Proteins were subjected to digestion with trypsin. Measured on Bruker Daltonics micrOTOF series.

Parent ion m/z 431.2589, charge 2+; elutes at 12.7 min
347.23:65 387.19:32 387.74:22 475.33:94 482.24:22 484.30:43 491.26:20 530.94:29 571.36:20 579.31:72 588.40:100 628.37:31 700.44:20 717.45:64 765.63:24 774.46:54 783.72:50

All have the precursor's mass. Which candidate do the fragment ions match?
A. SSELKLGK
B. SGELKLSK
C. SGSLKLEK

SGELKLSK (B). b and y ions that find a matching peak: 2 for A, 8 for B and 3 for C.

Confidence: 0.99
Fragment ions:
588.40 → y5
475.33 → y4
347.23 → y3
717.45 → y6
774.46 → y7
387.19 → b4
628.37 → b6
387.74 → y7++